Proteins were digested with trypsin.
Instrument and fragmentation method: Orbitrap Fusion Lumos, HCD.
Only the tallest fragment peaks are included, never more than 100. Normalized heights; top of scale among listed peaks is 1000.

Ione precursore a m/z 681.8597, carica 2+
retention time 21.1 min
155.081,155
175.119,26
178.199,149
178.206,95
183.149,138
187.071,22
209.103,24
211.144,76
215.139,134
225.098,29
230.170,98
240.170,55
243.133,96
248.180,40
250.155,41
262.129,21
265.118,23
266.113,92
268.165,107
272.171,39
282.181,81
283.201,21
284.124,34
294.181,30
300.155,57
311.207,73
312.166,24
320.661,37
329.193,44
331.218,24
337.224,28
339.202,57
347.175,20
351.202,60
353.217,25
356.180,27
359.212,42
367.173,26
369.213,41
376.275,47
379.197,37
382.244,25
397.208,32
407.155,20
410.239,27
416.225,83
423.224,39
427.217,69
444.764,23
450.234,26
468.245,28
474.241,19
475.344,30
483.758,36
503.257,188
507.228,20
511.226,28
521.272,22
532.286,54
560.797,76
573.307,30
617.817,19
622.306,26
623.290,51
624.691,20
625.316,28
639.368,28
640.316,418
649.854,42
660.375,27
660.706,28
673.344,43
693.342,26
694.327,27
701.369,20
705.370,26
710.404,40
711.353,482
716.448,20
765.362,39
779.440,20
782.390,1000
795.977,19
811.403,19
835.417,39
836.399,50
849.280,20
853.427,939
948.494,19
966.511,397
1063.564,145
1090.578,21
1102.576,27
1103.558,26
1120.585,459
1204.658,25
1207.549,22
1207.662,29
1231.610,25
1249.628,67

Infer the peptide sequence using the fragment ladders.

Precursor m/z = 681.8597, charge = 2+, neutral mass = 1361.705 Da.

We read the y series from the C-terminus, starting from water plus a proton (19.018):
y1 175.119: +156.101 = R
y2 272.171: +97.052 = P
y3 329.193: +57.022 = G
y4 416.225: +87.032 = S
y5 503.257: +87.032 = S
y6 640.316: +137.059 = H
y7 711.353: +71.037 = A
y8 782.390: +71.037 = A
y9 853.427: +71.037 = A
y10 966.511: +113.084 = L/I
y11 1063.564: +97.053 = P
y12 1120.585: +57.021 = G
y13 1249.628: +129.043 = E
Final y -> MH+: 113.08 = L/I

Stepping through the b ions from the N-terminus, beginning from a proton (1.007):
b2 243.133: +242.126 = perhaps E + L/I (order unknown)
b3 300.155: +57.022 = G
b4 397.208: +97.053 = P

Peptide matched to the spectrum: LEGPLAAAHSSGPR, computed mass 1361.705 Da. The masses do not tell L from I, so that choice is not read from the ladders.

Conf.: 99%
Peak identities: 155.081 is int(GP), 175.119 is y1, 183.149 is int(PL-CO), 187.071 is int(EG), 209.103 is int(AH), 211.144 is int(PL), 215.139 is a2, 225.098 is int(HS), 243.133 is b2, 266.113 is int(EGP-H2O), 268.165 is int(GPL), 272.171 is y2, 282.181 is int(PLA), 284.124 is int(EGP), 300.155 is b3, 312.166 is y3-NH3, 329.193 is y3, 339.202 is int(GPLA), 347.175 is y7-H2O^2+, 353.217 is int(PLAA), 356.180 is y7^2+, 367.173 is int(AAHS), 369.213 is a4, 379.197 is b4-H2O, 397.208 is b4, 416.225 is y4, 427.217 is y9^2+, 483.758 is y10^2+, 503.257 is y5, 532.286 is y11^2+, 560.797 is y12^2+, 622.306 is y6-H2O, 623.290 is y6-NH3, 625.316 is y13^2+, 640.316 is y6, 673.344 is p-NH3^2+, 693.342 is y7-H2O, 694.327 is y7-NH3, 711.353 is y7, 765.362 is y8-NH3, 782.390 is y8, 835.417 is y9-H2O, 836.399 is y9-NH3, 853.427 is y9, 948.494 is y10-H2O, 966.511 is y10, 1063.564 is y11, 1102.576 is y12-H2O, 1103.558 is y12-NH3, 1120.585 is y12, 1231.610 is y13-H2O, 1249.628 is y13